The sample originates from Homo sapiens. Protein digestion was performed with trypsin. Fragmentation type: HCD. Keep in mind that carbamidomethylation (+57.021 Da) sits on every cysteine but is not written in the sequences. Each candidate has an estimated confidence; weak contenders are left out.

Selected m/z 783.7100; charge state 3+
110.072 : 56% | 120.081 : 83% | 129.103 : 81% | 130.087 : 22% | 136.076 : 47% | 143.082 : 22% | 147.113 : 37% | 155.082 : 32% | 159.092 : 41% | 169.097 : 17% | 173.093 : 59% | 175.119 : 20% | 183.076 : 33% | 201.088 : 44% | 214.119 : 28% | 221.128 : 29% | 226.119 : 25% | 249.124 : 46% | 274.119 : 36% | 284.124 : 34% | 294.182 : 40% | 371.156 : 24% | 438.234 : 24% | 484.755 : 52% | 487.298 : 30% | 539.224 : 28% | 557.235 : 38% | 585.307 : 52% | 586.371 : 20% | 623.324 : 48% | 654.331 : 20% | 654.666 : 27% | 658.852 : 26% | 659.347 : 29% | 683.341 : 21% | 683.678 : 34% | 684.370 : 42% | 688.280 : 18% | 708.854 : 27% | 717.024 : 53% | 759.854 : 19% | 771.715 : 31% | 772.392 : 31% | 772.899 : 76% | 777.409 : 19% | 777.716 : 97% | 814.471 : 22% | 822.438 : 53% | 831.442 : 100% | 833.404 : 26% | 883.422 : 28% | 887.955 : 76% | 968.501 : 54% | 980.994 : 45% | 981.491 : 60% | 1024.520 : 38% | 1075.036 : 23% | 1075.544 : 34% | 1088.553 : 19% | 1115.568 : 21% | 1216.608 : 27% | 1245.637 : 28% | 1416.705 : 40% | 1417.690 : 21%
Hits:
- EATSWMVKAETFHFVFGSFK (confidence 90%)
Modified residues: none
Error: -9.3 ppm
Taxon: Homo sapiens
Assigned peaks: 831.442 = y7 | 777.716 = parent-H2O³⁺ | 120.081 = imm F | 129.103 = y1-H2O | 887.955 = y15²⁺ | 772.899 = y13²⁺ | 981.491 = y16²⁺ isotope | 173.093 = a2 | 110.072 = imm H | 968.501 = y8 | 822.438 = y14²⁺ | 717.024 = y18³⁺ | 585.307 = y5 | 484.755 = y8²⁺ | 249.124 = internal TF | 980.994 = y16²⁺ | 201.088 = b2 | 684.370 = y6 | 159.092 = imm W | 1416.705 = y12 | 294.182 = y2 | 1024.520 = y17²⁺ | 557.235 = b5-H2O | 147.113 = y1 | 274.119 = internal SW | 284.124 = b3-H2O | 1075.544 = y18²⁺ isotope | 683.678 = y17³⁺ isotope | 183.076 = b2-H2O | 221.128 = internal TF-CO | 708.854 = y12²⁺ | 1216.608 = y10 | 833.404 = b14²⁺ | 438.234 = y4 | 371.156 = b4-H2O | 1075.036 = y18²⁺ | 130.087 = y1-NH3 | 1115.568 = y9 | 683.341 = y17³⁺ | 759.854 = b13²⁺ | 688.280 = b6-H2O